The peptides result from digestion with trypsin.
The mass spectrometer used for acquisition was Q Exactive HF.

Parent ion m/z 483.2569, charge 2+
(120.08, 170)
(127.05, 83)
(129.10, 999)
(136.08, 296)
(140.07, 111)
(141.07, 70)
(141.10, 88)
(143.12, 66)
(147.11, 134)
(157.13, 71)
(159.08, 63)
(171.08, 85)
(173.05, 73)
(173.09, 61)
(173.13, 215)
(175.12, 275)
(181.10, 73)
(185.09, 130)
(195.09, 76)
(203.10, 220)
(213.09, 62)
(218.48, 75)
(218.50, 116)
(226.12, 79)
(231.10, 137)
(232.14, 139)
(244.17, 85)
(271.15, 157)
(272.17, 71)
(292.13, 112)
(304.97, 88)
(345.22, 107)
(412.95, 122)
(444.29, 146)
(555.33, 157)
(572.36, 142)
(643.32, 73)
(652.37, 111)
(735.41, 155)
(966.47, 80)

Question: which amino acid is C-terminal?
Arginine (R)

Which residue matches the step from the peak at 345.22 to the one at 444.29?
The spacing of 99.07 matches valine (V), whose residue mass is 99.07.

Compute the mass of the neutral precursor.
964.499 Da, from (m/z − 1.00728) × 2.

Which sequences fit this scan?
  TEYQVIGR (99%)

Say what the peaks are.
136.08 imm(Y); 175.12 y1; 203.10 a2; 213.09 b2-H2O; 231.10 b2; 232.14 y2; 345.22 y3; 444.29 y4; 555.33 y5-NH3; 572.36 y5; 735.41 y6

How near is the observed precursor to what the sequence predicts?
Error in ppm: +1.5 (calculated m/z 483.2562).

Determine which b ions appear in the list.
b2.

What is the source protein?
60S ribosomal protein L20 (An01g03580, A0AAJ6QA93, Aspergillus niger), residues 31 to 38; number of other genes with the same peptide: 5.

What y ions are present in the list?
y1, y2, y3, y4, y5 and y6.